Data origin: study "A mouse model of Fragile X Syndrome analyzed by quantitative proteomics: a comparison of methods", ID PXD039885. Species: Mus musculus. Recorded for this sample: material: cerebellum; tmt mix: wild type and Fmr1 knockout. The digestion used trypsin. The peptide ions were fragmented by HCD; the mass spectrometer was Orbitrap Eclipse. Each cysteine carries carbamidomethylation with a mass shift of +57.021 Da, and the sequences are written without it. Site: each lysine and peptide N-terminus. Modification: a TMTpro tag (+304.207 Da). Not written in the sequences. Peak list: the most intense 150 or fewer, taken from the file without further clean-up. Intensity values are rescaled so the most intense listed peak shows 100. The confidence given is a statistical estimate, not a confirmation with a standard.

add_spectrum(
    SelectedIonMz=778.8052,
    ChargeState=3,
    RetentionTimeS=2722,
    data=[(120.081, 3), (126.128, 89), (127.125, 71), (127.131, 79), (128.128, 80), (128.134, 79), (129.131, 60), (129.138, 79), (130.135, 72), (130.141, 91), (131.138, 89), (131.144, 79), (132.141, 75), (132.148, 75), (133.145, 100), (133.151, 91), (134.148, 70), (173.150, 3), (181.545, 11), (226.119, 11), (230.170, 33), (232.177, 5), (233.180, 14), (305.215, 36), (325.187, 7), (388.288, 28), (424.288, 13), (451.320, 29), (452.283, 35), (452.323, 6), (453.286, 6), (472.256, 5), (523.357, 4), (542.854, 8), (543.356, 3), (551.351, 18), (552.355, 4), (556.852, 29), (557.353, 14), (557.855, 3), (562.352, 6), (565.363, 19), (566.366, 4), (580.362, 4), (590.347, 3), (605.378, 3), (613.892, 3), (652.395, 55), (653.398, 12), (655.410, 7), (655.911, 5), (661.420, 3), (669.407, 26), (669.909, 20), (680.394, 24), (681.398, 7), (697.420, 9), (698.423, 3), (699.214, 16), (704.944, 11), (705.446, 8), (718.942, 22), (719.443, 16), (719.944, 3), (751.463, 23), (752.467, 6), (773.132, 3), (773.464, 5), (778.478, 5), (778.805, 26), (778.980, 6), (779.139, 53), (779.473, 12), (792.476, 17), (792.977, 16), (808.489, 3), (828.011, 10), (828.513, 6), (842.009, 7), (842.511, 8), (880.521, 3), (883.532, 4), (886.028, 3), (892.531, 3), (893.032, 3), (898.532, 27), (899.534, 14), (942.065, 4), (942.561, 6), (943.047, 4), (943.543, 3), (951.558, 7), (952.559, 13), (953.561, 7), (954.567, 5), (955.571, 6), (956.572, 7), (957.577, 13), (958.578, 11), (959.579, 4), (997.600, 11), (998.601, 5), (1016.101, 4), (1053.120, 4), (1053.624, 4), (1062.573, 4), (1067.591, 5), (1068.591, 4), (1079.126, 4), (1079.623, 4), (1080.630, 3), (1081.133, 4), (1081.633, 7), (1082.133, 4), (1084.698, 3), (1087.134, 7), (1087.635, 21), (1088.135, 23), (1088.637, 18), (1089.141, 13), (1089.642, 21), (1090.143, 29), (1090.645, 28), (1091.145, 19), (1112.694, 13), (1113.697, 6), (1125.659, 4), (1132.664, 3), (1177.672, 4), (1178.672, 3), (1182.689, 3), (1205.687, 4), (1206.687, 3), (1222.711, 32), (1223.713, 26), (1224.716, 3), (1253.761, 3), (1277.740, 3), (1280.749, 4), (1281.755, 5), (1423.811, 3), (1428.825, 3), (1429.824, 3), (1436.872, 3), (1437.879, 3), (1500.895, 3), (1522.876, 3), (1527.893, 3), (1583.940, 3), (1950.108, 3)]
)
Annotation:
* 133.145 = reporter ion
* 130.141 = reporter ion
* 133.151 = reporter ion
* 126.128 = reporter ion
* 131.138 = reporter ion
* 128.128 = reporter ion
* 128.134 = reporter ion
* 131.144 = reporter ion
* 129.138 = reporter ion
* 127.131 = reporter ion
* 132.141 = reporter ion
* 132.148 = reporter ion
* 130.135 = reporter ion
* 127.125 = reporter ion
* 134.148 = reporter ion
* 129.131 = reporter ion
* 652.395 = y3
* 779.139 = precursor(3+) 13C
* 305.215 = intact tag
* 452.283 = b1
* 1222.711 = y8
* 556.852 = b4(2+)
* 451.320 = y1
* 898.532 = y5
* 669.407 = b6(2+)
* 778.805 = precursor(3+)
* 1223.713 = y8 13C
* 680.394 = b3
* 751.463 = y4
* 718.942 = b7(2+)
* 669.909 = b6(2+) 13C
* 565.363 = y2
* 551.351 = b2
* 792.476 = b8(2+)
* 792.977 = b8(2+) 13C
* 719.443 = b7(2+) 13C
* 557.353 = b4(2+) 13C
* 899.534 = y5 13C
* 424.288 = a1
* 1112.694 = b4
* 779.473 = precursor(3+) 13C2
* 653.398 = y3 13C
* 997.600 = y6
* 226.119 = internal PQ
* 828.011 = y9(2+)
* 842.511 = b9(2+) 13C
* 681.398 = b3 13C
* 842.009 = b9(2+)
* 325.187 = internal PQV
* 752.467 = y4 13C
* 828.513 = y9(2+) 13C
* 1113.697 = b4 13C
* 562.352 = internal EK
* 452.323 = y1 13C
* 453.286 = b1 13C
* 942.561 = y11(2+) 13C
* 998.601 = y6 13C
* 472.256 = internal PQVF
* 773.464 = precursor-17(3+) 13C
* 552.355 = b2 13C
* 566.366 = y2 13C
* 523.357 = a2
* 1125.659 = y7
* 1205.687 = y8-17
* 942.065 = y11(2+)
* 883.532 = y10-18(2+)
* 1436.872 = b7
* 661.420 = internal VEK
* 773.132 = precursor-17(3+)
* 1084.698 = a4
* 893.032 = y10(2+) 13C
* 1224.716 = y8 13C2
* 1583.940 = b8
* 605.378 = b5(2+)
* 892.531 = y10(2+)
* 1437.879 = b7 13C
* 1206.687 = y8-17 13C
* 880.521 = y5-18
* 557.855 = b4(2+) 13C2
* 719.944 = b7(2+) 13C2
* 120.081 = imm F
Leading candidate: FVEKPQVFVSNK (confidence 0.99)
Elemental formula: C91[13C]21H179N19[15N]6O27; Precursor mass error: +0.4 ppm; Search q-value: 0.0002; Protein match: Mannose-1-phosphate guanylyltransferase catalytic subunit beta (Gmppb, Q8BTZ7); Protein's organism: Mus musculus; Precursor neutral mass: 2333.394 Da; Stretches of unproven order: none